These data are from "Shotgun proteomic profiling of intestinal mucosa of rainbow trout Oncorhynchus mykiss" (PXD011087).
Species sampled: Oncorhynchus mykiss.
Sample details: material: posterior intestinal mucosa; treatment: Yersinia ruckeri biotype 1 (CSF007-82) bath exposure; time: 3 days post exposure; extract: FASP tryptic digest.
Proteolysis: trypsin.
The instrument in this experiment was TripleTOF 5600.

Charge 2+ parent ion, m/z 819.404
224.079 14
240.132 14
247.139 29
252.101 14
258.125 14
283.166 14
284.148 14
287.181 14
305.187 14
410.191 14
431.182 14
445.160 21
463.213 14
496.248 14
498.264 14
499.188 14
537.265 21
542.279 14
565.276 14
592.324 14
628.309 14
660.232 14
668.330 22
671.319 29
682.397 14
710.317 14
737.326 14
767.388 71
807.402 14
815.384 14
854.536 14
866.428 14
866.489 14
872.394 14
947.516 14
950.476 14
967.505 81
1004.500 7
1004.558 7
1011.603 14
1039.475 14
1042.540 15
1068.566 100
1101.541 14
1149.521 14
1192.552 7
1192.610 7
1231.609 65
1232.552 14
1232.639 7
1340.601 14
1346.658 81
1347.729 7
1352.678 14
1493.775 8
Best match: KYDYTTVVMGASFR [near certain]
Explained intensity: 44%; Backbone bonds with an ion: 7 of 13; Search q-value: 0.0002; Measured neutral mass: 1636.793 Da; Stretches of unproven order: K1-Y2, T6-V7, G10-R14
Matched peaks: 1068.57 y10, 967.51 y9, 1346.66 y12, 767.39 y7, 1231.61 y11, 671.32 b5, 668.33 y6, 542.28 b9-H2O++, 950.48 y9-NH3, 1101.54 b9